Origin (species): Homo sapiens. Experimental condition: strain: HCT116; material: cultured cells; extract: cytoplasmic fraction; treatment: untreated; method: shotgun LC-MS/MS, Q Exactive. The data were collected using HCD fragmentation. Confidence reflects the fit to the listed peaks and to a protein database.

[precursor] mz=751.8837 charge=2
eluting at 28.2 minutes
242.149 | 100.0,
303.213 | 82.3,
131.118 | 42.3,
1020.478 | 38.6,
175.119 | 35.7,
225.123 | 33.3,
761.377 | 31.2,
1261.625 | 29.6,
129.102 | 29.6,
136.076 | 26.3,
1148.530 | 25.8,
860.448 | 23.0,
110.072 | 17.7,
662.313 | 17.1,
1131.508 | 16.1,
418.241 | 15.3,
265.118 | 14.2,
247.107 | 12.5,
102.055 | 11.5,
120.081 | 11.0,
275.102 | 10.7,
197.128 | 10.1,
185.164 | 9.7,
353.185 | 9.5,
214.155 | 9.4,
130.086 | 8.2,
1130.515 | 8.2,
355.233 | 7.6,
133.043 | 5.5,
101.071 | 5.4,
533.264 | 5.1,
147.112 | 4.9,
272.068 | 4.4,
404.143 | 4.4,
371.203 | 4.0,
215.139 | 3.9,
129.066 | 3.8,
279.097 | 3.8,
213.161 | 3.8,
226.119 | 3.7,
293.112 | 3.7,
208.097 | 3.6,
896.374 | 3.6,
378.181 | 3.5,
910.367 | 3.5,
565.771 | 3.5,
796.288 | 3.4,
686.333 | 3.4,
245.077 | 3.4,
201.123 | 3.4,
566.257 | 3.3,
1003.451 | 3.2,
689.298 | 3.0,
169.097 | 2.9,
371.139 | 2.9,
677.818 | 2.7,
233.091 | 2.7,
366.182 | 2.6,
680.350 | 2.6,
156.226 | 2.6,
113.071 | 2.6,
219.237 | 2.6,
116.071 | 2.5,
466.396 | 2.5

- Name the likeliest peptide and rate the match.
  LQIQC[+57.0215]VVEDDKVG - strong, 90%

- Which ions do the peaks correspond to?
  101.071 Q immonium | 102.055 E immonium | 133.043 C(cam) immonium | 214.155 a2 | 225.123 b2-NH3 | 242.149 b2 | 355.233 b3 | 418.241 y4 | 533.264 y5 | 565.771 y10-H2O²⁺ | 566.257 y10-NH3²⁺ | 662.313 y6 | 686.333 y12-H2O²⁺ | 761.377 y7 | 860.448 y8 | 1003.451 y9-NH3 | 1020.478 y9 | 1130.515 y10-H2O | 1131.508 y10-NH3 | 1148.530 y10 | 1261.625 y11

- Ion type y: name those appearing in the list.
  y4, y5, y6, y7, y8, y9, y10 and y11.

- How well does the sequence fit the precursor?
  The theoretical value, m/z 751.8796, yields a relative error of +5.5 ppm.